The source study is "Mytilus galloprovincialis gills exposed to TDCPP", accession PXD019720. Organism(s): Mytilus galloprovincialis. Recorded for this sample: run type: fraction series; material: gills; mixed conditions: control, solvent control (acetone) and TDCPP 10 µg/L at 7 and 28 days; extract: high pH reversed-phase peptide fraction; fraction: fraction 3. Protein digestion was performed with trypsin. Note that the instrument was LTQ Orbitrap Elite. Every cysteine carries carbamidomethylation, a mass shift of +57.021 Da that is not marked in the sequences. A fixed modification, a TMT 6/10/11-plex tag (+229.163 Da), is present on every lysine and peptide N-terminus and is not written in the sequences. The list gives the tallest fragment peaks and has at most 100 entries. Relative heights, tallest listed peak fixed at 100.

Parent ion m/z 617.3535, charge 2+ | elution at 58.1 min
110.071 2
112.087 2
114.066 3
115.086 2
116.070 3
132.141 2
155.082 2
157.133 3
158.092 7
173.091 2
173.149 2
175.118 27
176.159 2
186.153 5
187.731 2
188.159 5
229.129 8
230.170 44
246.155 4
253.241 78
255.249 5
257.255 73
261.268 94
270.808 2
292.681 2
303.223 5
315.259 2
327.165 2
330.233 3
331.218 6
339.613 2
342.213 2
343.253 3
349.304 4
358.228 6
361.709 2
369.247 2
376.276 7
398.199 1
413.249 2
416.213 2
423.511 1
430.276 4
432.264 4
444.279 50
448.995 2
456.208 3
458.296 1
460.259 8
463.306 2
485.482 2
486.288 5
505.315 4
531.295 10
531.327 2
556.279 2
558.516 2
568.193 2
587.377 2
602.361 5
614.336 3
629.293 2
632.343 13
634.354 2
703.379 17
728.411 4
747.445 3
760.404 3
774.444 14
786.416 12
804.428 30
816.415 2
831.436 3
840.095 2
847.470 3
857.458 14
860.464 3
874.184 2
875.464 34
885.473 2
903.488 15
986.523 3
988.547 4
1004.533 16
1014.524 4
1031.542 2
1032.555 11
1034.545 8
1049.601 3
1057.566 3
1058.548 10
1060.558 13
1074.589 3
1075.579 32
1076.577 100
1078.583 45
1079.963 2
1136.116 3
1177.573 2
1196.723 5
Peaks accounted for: 175.12 y1 +R; 246.16 y2 +A; 430.28 y4 +AI; 531.33 y5 +T; 602.36 y6 +A; 774.44 y8 +AT; 903.49 y9 +E; 331.22 b1 +T; 460.26 b2 +E; 531.30 b3 +A; 632.34 b4 +T; 703.38 b5 +A; 804.43 b6 +T; 875.46 b7 +A; 988.55 b8 +I; 158.09 y1-NH3; 229.13 y2-NH3; 342.21 y3-NH3; 413.25 y4-NH3; 292.68 y6-H2O 2+; 885.47 y9-H2O; 614.34 b4-H2O; 786.42 b6-H2O; 857.46 b7-H2O; 303.22 a1; 432.26 a2; 847.47 a7; 112.09 imm. R-NH3; 230.17 cleaved tag
Ranked matches:
#1 TEATATAIAR, high, 99%
PTMs: only the fixed ones | Molecular formula: C49[13C]4H93N14[15N]O18 | Monoisotopic mass: 1232.6928 Da | Precursor error: -0.2 ppm | Intensity explained: 31% | Bond coverage: 9 of 9 | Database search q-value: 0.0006 | Protein: Uncharacterized protein (MGAL_10B087800, A0A8B6HRU8) | Species: Mytilus galloprovincialis | Order not shown by the fragments: none